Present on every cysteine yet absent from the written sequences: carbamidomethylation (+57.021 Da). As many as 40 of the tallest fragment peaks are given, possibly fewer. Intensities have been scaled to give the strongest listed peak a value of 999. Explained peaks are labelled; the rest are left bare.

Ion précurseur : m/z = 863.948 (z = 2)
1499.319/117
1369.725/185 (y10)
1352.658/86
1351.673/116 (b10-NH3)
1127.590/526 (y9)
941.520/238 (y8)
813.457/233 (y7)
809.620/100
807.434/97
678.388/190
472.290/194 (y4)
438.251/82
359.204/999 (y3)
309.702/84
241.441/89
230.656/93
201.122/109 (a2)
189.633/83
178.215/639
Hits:
1) DLEK(gg)WQNNLLPSR [0.99]
Mods: a diglycine remnant of ubiquitin on K4
Elemental formula: C75H119N23O24
Calculated monoisotopic mass: 1725.8798 Da
Bonds covered: 6 of 12
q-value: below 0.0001
Species: Homo sapiens
Precursor neutral mass: 1725.881 Da
Order taken from the database: D1-E3, N7-L9, P11-R13

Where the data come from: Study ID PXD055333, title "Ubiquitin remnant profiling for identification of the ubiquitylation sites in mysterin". The sample under study is from Homo sapiens. Experimental condition: strain: HEK293T; material: cells; genotype: mysterin RING finger and RZ finger mutant (H4014N/H4509A) overexpression; extract: K-ε-GG ubiquitin remnant peptide enrichment. Proteolysis: trypsin. MS2 spectra: HCD, acquired on Orbitrap Fusion Lumos.